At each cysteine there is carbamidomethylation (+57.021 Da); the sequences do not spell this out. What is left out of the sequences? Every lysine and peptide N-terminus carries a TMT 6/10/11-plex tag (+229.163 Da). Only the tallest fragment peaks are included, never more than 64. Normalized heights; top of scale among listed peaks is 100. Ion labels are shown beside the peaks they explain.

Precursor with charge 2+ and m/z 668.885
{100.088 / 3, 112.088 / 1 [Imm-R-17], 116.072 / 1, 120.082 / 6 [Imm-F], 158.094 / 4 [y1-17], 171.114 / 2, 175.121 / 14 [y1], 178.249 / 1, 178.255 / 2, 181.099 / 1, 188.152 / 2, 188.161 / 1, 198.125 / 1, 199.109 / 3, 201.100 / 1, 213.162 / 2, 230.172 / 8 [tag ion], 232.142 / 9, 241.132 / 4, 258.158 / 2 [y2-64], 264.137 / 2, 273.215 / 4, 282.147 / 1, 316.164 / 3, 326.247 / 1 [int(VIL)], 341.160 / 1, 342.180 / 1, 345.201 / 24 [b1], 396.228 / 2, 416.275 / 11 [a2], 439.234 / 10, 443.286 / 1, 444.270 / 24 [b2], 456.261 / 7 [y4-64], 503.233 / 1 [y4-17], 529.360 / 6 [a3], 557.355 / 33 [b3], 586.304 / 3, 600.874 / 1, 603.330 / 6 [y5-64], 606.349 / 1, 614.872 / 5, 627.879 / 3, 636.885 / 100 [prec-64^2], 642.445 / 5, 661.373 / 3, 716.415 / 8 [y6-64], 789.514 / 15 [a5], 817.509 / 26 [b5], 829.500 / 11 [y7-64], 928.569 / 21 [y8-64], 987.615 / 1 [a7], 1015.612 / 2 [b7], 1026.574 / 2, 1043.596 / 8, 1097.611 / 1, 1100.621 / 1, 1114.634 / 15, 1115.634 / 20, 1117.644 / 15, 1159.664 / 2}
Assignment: DVILFPTM[Oxidation]R - 98%
Molecular formula: C58[13C]4H102N13[15N]O16S | Calculated mass: 1335.7423 Da | Intensity explained: 70% | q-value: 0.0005 | Protein: Lysine--tRNA ligase (lysS, B8FZE8) | Residues: 475-483

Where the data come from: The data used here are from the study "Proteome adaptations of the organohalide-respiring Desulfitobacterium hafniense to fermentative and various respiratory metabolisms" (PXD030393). organism=Desulfitobacterium hafniense DCB-2. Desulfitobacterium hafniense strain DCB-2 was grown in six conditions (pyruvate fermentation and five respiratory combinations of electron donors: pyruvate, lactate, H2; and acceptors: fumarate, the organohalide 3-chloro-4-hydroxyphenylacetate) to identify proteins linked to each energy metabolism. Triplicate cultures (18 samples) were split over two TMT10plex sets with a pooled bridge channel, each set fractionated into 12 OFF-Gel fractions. Conditions of this sample: strain: DCB-2; material: cells; extract: OFF-Gel peptide fraction; fraction: 04. Digested with trypsin. Fragmentation was carried out by HCD, with Orbitrap Fusion Lumos as the instrument.